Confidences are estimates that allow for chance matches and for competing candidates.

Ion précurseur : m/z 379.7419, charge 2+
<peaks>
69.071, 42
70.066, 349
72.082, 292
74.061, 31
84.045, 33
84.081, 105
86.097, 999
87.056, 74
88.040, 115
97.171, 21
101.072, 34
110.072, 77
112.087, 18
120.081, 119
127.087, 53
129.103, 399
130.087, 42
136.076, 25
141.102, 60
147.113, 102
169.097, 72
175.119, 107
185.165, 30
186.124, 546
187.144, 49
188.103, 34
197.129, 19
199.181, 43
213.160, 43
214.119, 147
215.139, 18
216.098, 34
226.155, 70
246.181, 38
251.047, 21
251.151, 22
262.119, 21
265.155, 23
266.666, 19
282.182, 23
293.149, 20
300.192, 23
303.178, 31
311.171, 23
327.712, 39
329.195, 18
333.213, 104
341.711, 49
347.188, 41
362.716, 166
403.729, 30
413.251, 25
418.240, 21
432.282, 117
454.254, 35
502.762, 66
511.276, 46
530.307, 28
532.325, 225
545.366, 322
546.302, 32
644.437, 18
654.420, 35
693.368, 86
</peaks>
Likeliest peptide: NVLVSVK
Confidence: 0.99
Formula: C34H63N9O10
Calculated monoisotopic mass: 757.4698 Da
Error: -0.7 ppm
Share of listed intensity explained: 57%
Backbone bonds with an ion: 6 of 6
Source protein: Ciz1 zinc finger protein, isoform A (Ciz1, Q9VT61)
Residues: 890-896
Organism: Drosophila melanogaster
Measured neutral mass: 757.469 Da
Labelled peaks:
147.113	y(1)
246.181	y(2)
333.213	y(3)
432.282	y(4)
545.366	y(5)
644.437	y(6)
214.119	b(2)
129.103	y(1)-H2O
130.087	y(1)-NH3
87.056	a(1)
186.124	a(2)
185.165	VL-CO internal
213.160	VL internal
282.182	LVS-H2O internal
300.192	LVS internal
72.082	imm(V)
84.081	imm(K-NH3)
86.097	imm(L/I)

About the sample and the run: The sample under study is from Drosophila melanogaster. Sample details: strain: S2R+; material: cells; genotype: control knockdown (lacZ dsRNA). Proteolysis: trypsin. Instrument and fragmentation method: Q Exactive Plus, HCD.